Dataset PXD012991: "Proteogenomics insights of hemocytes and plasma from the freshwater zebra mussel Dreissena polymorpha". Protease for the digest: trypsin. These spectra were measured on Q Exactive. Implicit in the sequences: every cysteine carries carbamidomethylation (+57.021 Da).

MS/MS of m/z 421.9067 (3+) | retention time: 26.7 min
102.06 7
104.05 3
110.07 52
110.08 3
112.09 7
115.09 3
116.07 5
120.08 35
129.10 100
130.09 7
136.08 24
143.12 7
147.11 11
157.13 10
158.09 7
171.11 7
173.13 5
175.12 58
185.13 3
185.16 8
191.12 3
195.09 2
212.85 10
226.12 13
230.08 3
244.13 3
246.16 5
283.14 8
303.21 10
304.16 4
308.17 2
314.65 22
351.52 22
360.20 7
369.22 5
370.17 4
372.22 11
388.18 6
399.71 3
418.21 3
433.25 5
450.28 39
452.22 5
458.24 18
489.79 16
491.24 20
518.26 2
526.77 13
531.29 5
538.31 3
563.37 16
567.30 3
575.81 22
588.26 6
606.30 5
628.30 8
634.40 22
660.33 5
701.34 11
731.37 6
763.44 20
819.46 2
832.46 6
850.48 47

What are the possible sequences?
IGDKSEAIFKR (confident)

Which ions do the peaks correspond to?
175.12: y1
303.21: y2
450.28: y3
563.37: y4
634.40: y5
763.44: y6
850.48: y7
489.79: y8++
575.81: y10++
171.11: b2
701.34: b7
158.09: y1-NH3
433.25: y3-NH3
832.46: y7-H2O
567.30: y10-NH3++
143.12: a2
157.13: int(AI-CO)
185.13: int(AI)
244.13: int(DK)
388.18: int(GDKS)
102.06: immonium E
112.09: immonium R-NH3
120.08: immonium F

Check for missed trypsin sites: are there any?
Missed after K4 and K10; count 2.

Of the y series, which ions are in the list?
y1, y2, y3, y4, y5, y6, y7, y8 and y10.

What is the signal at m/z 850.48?
m/z: 850.48 | Ion: y7 | Description: the last 7 residues (SEAIFKR), charge 1+